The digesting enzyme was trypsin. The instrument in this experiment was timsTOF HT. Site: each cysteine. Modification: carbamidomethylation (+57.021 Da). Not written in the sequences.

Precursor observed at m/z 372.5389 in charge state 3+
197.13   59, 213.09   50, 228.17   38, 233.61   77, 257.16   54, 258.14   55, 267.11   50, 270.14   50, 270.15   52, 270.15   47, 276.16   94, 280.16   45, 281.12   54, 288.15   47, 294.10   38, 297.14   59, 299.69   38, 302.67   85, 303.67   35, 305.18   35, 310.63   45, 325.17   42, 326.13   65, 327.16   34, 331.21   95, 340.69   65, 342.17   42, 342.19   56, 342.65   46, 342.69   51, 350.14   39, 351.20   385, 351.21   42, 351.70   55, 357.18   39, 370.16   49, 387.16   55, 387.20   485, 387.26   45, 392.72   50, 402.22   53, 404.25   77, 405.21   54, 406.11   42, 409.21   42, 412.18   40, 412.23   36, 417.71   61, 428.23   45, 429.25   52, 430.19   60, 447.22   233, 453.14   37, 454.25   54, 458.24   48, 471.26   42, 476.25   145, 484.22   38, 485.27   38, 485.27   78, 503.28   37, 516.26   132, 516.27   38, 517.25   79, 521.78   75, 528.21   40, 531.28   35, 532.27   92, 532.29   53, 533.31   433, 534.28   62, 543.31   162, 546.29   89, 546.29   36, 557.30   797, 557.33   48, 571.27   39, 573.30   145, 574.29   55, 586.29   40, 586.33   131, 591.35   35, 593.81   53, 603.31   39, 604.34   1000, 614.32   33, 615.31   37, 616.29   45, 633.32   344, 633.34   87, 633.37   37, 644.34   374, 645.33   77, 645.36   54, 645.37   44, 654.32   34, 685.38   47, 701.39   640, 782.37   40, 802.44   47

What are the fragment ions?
{"404.25": "y3", "533.31": "y4", "604.34": "y5", "302.67": "y5++", "701.39": "y6", "351.20": "y6++", "802.44": "y7", "516.27": "y4-NH3", "586.33": "y5-H2O", "342.19": "y6-H2O++", "342.69": "y6-NH3++", "392.72": "y7-H2O++", "485.27": "y9-NH3++", "476.25": "b9-H2O++", "270.15": "internal ATP", "387.20": "internal ETR"}

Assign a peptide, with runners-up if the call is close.
EIATPAETRK
Match probability: 0.95
Close rivals: nothing close